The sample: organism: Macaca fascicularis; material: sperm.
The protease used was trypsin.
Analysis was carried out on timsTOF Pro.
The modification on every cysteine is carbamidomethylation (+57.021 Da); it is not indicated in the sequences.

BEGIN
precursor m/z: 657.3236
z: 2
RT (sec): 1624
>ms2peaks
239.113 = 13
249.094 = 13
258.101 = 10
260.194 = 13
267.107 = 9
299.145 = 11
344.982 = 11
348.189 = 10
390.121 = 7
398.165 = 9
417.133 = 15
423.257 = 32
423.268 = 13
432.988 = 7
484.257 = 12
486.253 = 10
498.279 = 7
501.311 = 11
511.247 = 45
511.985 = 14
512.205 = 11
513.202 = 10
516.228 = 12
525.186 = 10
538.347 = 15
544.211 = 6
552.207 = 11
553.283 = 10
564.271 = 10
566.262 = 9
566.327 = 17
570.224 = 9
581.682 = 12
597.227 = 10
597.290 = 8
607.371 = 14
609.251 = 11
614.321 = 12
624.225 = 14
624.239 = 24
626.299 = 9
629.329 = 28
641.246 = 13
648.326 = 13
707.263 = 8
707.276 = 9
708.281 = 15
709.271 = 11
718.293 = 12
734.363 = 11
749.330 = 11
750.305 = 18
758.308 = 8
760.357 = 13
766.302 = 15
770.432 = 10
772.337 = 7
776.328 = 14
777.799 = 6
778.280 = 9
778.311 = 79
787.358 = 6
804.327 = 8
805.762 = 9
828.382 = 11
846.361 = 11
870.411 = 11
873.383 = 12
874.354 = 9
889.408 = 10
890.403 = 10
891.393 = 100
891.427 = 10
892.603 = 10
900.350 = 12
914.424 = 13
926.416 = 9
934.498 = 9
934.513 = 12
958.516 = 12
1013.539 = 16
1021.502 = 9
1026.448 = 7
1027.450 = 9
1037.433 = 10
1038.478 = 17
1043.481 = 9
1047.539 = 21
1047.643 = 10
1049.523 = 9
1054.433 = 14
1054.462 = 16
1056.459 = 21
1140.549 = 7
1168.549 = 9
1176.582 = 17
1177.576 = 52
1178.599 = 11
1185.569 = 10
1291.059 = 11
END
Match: HENYYALYLK - very high
Modifications: none | Formula: C63H88N14O17 | Backbone bonds with an ion: 7 of 9 | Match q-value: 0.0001 | Observed mass: 1312.633 Da | Specificity: one end was not made by the enzyme | Order not shown by the fragments: N3-Y4, L9-K10
Explained peaks:
| m/z | ion |
|---|---|
| 260.194 | y2 |
| 423.257 | y3 |
| 607.371 | y5 |
| 770.432 | y6 |
| 1047.539 | y8 |
| 1176.582 | y9 |
| 267.107 | b2 |
| 544.211 | b4 |
| 707.276 | b5 |
| 778.311 | b6 |
| 891.393 | b7 |
| 1054.462 | b8 |
| 249.094 | b2-H2O |
| 873.383 | b7-H2O |
| 874.354 | b7-NH3 |
| 1037.433 | b8-NH3 |
| 239.113 | a2 |
| 648.326 | precursor-H2O++ |
| 348.189 | int. YAL |
| 398.165 | int. YYA |
| 511.247 | int. YYAL |